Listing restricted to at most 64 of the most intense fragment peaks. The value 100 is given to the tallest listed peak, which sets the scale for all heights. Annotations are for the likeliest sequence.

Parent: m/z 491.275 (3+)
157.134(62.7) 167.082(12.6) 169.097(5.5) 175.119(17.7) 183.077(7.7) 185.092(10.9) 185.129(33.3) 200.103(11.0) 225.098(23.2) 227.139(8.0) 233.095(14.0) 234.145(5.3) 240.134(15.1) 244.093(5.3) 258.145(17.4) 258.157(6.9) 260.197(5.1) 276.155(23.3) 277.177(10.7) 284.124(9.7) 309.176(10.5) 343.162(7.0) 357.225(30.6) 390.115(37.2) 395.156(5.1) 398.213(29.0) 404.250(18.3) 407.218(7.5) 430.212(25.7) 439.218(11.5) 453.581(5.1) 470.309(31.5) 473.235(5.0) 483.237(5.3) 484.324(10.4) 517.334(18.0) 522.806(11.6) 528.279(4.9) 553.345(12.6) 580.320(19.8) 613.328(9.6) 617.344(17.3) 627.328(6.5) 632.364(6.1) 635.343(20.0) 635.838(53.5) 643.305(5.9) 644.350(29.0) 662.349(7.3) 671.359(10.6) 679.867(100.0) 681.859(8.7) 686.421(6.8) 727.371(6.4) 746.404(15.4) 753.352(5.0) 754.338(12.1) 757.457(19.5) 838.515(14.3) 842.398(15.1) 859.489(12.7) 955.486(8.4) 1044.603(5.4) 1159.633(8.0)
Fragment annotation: y2 +EK (276.155), y3 +K (404.250), y4 +I (517.334), y5 +D (632.364), y6 +N (746.404), y7 +L (859.489), y8 +K[Carbamidomethyl] (1044.603), y8++ (522.806), y9 +D (1159.633), y9++ (580.320), y10++ +Q (644.350), y11++ +A (679.867), y11+++ (453.581), b2 +IA (185.129), b5 +QDK[Carbamidomethyl] (613.328), b8 +LND (955.486), y2-H2O (258.145), y10-H2O++ (635.343), y10-NH3++ (635.838), y11-NH3++ (671.359), a2 (157.134), int. AQ (200.103), int. QD (244.093), int. LND (343.162), int. DK[Carbamidomethyl]LN (528.279)
Proposed peptide: IAQDK[Carbamidomethyl]LNDIKEK - strong
Modified residues: carbamidomethylation on K5 | Chemical formula: C63H110N18O22 | From protein: DNA repair protein RAD50 (RAD50, Q92878) | Position in protein: 939-950 | Protein's organism: Homo sapiens | Order taken from the database: E11-K12

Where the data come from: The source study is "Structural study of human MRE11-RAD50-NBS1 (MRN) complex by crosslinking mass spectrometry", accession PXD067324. Organism(s): Homo sapiens. Experimental condition: material: purified recombinant MRN complex with ATM and DNA; strain: Expi293F (expression host); treatment: BS3 crosslinking with 80 bp dsDNA, ATP and ATM; extract: in-gel trypsin digest. Proteins were cut into peptides with trypsin. Acquisition was done on Orbitrap Exploris 480. Processing: isotope clusters collapsed and converted to charge 1; other peaks left as measured.